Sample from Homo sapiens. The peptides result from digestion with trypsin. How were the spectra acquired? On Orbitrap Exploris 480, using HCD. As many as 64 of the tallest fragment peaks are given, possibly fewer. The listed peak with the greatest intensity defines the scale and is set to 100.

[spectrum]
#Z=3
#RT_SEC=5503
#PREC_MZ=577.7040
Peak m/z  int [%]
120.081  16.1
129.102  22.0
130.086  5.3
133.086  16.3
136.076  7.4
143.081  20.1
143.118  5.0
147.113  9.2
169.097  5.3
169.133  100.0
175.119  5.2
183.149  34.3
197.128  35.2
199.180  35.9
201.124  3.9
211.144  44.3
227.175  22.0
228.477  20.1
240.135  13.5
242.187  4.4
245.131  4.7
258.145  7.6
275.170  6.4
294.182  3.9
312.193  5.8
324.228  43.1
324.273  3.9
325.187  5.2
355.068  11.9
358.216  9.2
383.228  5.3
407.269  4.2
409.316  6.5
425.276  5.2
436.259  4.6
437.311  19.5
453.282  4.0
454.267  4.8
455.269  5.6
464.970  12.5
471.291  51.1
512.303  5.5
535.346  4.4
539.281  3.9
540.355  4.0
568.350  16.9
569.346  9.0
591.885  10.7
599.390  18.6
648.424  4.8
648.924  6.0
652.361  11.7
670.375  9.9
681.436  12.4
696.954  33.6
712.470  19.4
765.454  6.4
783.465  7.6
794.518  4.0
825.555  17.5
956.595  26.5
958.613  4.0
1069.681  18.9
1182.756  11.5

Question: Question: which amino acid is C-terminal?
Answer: That is lysine (K).

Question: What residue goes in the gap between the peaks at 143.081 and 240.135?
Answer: The difference is 97.054, which corresponds to proline (P), residue mass 97.053.

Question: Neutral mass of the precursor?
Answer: 1730.090 Da, i.e. (m/z − 1.00728) × 3.

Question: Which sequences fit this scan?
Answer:
1. AAPVPLLLMILKPVQK, near certain

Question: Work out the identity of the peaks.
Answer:
y1-H2O: 129.102
y1-NH3: 130.086
b2: 143.081
y1: 147.113
b3: 240.135
y2-NH3: 258.145
y2: 275.170
int PVP: 294.182
int PLL: 324.228
int PVQ: 325.187
int LLM: 358.216
b5: 436.259
int PLLL: 437.311
y4-H2O: 453.282
y4-NH3: 454.267
y4: 471.291
y9^2: 535.346
int PLLLM: 568.350
y10^2: 591.885
y5: 599.390
y11^2: 648.424
y11^2 M+1: 648.924
int PLLLMI: 681.436
y12^2: 696.954
y6: 712.470
y7: 825.555
y8: 956.595
y9: 1069.681
y10: 1182.756

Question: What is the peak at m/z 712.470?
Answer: m/z 712.470 = y6; the last 6 residues (LKPVQK), charge 1+.

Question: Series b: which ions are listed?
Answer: b2, b3 and b5.